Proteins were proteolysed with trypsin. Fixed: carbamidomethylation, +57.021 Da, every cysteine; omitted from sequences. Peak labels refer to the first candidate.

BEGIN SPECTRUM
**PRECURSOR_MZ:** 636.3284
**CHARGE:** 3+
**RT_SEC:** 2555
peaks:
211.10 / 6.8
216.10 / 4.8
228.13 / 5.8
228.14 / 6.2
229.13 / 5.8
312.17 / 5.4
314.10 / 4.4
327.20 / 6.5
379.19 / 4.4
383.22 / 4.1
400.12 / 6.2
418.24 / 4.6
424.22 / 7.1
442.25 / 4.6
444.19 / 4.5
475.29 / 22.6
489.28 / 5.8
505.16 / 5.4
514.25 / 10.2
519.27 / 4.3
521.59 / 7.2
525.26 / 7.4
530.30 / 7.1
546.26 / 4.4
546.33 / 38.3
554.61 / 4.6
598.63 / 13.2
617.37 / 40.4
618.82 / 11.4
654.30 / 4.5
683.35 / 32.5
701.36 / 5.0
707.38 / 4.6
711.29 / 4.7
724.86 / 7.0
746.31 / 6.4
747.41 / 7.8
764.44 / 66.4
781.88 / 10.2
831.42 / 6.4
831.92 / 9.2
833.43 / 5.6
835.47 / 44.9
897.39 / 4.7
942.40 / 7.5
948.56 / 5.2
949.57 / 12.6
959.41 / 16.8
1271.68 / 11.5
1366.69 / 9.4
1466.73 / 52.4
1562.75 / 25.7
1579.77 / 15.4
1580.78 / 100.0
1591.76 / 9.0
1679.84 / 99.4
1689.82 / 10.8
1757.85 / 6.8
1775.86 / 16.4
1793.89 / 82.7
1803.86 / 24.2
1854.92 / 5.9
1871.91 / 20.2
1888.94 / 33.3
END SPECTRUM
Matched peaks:
475.29 → y4
546.33 → y5 +A
617.37 → y6 +A
764.44 → y7 +F
835.47 → y8 +A
418.24 → y8++
948.56 → y9 +L
618.82 → y11++ +CQ
683.35 → y12++ +E
1466.73 → y13 +T
1580.78 → y14 +N
1679.84 → y15 +V
1793.89 → y16 +N
598.63 → y16+++
228.14 → b2 +IN
327.20 → b3 +V
959.41 → b8
747.41 → y7-NH3
530.30 → y10-NH3++
724.86 → y13-H2O++
1562.75 → y14-H2O
781.88 → y14-H2O++
831.42 → y15-H2O++
831.92 → y15-NH3++
1775.86 → y16-H2O
211.10 → b2-NH3
424.22 → b4-NH3
525.26 → b5-NH3
654.30 → b6-NH3
942.40 → b8-NH3
216.10 → int. NT
Putative peptide: INVNTECQLAFAAATRK
ID confidence: 99%
Modifications: only the fixed ones
Chemical formula: C81H135N25O26S
Error: -5.1 ppm
Share of listed intensity explained: 74%
Bonds covered: 12 of 16
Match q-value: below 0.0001
Neutral mass: 1905.963 Da
Stretches of unproven order: C7-Q8, A14-K17